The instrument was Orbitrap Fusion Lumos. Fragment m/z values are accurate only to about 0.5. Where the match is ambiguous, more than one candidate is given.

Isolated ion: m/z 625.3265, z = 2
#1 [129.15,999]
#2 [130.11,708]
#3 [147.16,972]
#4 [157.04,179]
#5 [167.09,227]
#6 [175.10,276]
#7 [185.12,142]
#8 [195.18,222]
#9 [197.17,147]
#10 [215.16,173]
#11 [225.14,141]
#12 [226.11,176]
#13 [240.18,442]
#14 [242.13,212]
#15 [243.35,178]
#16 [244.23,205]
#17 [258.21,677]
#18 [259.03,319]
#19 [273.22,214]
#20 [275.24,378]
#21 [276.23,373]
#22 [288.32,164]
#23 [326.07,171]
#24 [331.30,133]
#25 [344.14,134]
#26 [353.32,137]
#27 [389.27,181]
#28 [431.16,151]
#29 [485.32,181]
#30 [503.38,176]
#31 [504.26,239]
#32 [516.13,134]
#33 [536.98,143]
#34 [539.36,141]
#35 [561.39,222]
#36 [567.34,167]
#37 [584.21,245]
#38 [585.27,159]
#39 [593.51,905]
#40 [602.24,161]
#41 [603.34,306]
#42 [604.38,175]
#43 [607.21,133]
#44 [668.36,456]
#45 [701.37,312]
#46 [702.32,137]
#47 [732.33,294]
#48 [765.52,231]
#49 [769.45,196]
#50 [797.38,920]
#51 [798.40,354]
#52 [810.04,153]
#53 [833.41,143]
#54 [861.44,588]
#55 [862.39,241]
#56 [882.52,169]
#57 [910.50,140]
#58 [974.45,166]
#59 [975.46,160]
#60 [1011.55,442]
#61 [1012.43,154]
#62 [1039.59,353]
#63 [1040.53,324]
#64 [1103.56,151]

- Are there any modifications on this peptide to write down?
  Yes, report oxidation on M4.

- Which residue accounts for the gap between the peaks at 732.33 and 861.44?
  The distance between the peaks is 129.11, which fits the residue mass of glutamate (E), 129.04.

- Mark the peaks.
  y1 147.16 | y3 389.27 | b4 504.26 | b5 603.34 | b6 732.33 | b7 861.44 | b8 974.45 | b9 1103.56 | y2-H2O 258.21 | a1 129.15 | a2 242.13 | a7 833.41 | b7 13C 862.39

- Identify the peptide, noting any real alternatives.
  RISM(ox)VEELEK (0.99)